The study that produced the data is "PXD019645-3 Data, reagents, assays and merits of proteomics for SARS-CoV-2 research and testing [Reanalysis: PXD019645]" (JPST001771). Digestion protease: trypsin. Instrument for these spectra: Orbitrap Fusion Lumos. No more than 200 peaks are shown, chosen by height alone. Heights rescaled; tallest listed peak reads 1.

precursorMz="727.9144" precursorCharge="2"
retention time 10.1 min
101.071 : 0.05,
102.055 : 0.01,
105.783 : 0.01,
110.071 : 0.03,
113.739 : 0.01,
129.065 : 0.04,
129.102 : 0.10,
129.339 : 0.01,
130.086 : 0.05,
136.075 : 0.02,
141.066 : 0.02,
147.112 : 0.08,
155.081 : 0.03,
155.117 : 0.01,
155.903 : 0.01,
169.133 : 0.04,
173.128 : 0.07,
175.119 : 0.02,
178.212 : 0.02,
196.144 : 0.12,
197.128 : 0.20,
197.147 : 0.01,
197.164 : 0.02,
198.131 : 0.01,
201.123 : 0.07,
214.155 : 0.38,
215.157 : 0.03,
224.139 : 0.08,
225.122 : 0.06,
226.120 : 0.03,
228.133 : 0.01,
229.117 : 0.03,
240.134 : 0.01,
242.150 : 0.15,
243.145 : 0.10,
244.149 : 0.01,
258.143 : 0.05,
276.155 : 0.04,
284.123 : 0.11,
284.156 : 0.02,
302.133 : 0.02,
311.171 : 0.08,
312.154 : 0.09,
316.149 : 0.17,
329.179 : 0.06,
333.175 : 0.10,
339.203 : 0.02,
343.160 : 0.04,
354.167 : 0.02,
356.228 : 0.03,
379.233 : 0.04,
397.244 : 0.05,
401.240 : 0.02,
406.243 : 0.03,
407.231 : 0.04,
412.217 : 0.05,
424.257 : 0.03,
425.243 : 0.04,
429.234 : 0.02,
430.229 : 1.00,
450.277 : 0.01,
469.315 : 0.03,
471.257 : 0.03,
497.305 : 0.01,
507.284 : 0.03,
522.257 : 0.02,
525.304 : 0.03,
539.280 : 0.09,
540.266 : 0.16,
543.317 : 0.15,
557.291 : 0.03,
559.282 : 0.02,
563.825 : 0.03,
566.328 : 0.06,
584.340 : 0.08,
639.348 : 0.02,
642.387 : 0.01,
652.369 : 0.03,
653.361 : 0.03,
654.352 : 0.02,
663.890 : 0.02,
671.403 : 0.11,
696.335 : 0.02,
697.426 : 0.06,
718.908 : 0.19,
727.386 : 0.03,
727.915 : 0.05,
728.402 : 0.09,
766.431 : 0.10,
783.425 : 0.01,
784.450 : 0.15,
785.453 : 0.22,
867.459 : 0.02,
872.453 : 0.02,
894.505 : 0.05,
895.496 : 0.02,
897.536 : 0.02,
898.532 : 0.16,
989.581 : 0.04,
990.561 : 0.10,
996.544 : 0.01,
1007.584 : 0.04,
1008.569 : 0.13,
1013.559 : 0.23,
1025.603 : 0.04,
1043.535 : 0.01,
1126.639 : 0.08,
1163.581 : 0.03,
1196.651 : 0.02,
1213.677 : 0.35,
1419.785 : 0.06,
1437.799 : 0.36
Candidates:
1) QLSLDINKLPGEK (near certain, 99%)
PTMs: none
Formula: C64H111N17O21
Explained intensity: 71%
Ions assigned:
  147.112 y1
  276.155 y2
  333.175 y3
  430.229 y4
  543.317 y5
  671.403 y6
  785.453 y7
  898.532 y8
  1013.559 y9
  507.284 y9^2
  1126.639 y10
  563.825 y10^2
  1213.677 y11
  663.890 y12^2
  242.150 b2
  329.179 b3
  557.291 b5
  1025.603 b9
  129.102 y1-H2O
  130.086 y1-NH3
  258.143 y2-H2O
  316.149 y3-NH3
  412.217 y4-H2O
  525.304 y5-H2O
  996.544 y9-NH3
  1196.651 y11-NH3
  224.139 b2-H2O
  225.122 b2-NH3
  311.171 b3-H2O
  312.154 b3-NH3
  424.257 b4-H2O
  425.243 b4-NH3
  539.280 b5-H2O
  540.266 b5-NH3
  652.369 b6-H2O
  894.505 b8-H2O
  895.496 b8-NH3
  1007.584 b9-H2O
  1008.569 b9-NH3
  101.071 a1
  214.155 a2
  718.908 parent-H2O^2
  727.915 parent^2
  155.081 PG internal
  173.128 LS-CO internal
  201.123 LS internal
  228.133 IN internal
  229.117 LD internal
  243.145 NK internal
  284.123 PGE internal
  343.160 DIN internal
  356.228 INK internal
  429.234 LSLD internal
  469.315 INKL internal
  471.257 DINK internal
  102.055 imm(E)
  215.157 a2 13C
  244.149 NK internal 13C